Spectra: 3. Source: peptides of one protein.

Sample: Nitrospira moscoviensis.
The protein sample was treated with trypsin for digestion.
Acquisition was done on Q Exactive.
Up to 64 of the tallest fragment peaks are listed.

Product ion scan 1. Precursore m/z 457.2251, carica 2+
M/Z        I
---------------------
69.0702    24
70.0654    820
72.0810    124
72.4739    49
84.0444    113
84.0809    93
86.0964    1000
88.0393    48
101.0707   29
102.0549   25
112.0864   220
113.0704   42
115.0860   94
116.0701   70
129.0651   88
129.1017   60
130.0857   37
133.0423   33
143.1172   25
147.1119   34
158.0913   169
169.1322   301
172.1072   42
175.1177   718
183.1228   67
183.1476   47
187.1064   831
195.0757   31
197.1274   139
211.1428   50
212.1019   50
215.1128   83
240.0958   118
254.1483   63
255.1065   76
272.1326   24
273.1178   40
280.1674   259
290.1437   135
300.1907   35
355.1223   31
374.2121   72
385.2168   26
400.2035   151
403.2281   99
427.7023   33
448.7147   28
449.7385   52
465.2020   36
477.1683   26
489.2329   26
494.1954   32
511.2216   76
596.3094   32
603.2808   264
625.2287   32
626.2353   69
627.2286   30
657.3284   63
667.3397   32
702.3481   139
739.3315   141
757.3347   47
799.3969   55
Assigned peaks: 86.10: immonium L/I; 175.12: y_1; 280.17: y_4++; 112.09: immonium R-NH3; 158.09: y_1-NH3; 739.33: b_6; 290.14: y_2; 240.10: b_2; 84.04: a_1; 403.23: y_3; 511.22: b_4; 657.33: y_5-NH3; 212.10: a_2; 88.04: immonium D; 273.12: y_2-NH3; 494.20: b_4-NH3; 355.12: b_3; 101.07: immonium Q; 448.71: precursor-NH3++; 385.22: y_3-H2O; 272.13: y_2-H2O
Best match: (pyro)-QQDRIDR
Conf.: 0.98

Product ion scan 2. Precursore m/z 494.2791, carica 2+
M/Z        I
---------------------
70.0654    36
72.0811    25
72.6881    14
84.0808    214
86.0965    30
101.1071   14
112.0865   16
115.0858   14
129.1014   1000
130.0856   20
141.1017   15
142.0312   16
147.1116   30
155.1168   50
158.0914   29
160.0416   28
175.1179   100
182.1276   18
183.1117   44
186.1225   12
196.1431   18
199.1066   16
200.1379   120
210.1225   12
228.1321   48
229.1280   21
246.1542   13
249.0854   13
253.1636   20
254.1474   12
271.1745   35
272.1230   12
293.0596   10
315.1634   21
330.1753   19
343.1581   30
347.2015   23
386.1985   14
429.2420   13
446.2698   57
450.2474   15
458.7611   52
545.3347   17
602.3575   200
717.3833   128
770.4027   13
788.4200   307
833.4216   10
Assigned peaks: 788.42: y_8; 84.08: immonium K-NH3; 602.36: y_6; 717.38: y_7; 200.14: b_2; 175.12: y_1; 446.27: y_4; 458.76: y_9++; 183.11: b_2-NH3; 271.17: b_3; 343.16: internal-ADGV; 158.09: y_1-NH3; 72.08: immonium V; 347.20: y_3; 229.13: y_2-NH3; 315.16: internal-KAD; 253.16: b_3-H2O; 330.18: y_3-NH3; 182.13: b_2-H2O; 545.33: y_5; 112.09: immonium R-NH3; 450.25: y_9-NH3++; 386.20: b_4; 101.11: immonium K; 246.15: y_2; 770.40: y_8-H2O; 429.24: y_4-NH3; 272.12: internal-DGV; 254.15: b_3-NH3
Best match: AKADGVVTAR
Conf.: 0.99

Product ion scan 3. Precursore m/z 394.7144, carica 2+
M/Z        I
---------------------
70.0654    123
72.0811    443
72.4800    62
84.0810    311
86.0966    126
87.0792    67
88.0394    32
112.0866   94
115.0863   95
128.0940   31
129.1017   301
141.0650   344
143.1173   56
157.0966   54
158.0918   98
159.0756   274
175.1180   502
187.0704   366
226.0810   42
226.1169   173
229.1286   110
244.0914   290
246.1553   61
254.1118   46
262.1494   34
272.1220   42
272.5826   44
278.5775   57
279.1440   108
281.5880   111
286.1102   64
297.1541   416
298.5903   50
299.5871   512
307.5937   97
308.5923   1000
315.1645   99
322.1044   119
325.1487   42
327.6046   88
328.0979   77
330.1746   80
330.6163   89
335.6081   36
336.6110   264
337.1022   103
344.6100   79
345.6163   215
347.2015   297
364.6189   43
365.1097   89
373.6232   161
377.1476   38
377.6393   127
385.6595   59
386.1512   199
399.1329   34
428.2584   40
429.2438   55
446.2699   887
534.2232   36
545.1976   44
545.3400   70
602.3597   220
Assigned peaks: 446.27: y_4; 175.12: y_1; 72.08: immonium V; 187.07: b_2; 347.20: y_3; 244.09: b_3; 159.08: a_2; 602.36: y_6; 229.13: y_2-NH3; 158.09: y_1-NH3; 112.09: immonium R-NH3; 330.17: y_3-NH3; 545.34: y_5; 246.16: y_2; 429.24: y_4-NH3; 226.08: b_3-H2O; 325.15: b_4-H2O; 272.12: internal-DGV; 428.26: y_4-H2O; 88.04: immonium D
Best match: ADGVVTAR
Conf.: 0.99

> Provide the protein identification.
Uncharacterized protein (NITMOv2_1027, A0A0K2G931).

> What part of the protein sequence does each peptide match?
QQDRIDR (58-64), AKADGVVTAR (69-78), ADGVVTAR (71-78).

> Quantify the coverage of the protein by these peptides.
Covered residues: 17/107 (16%).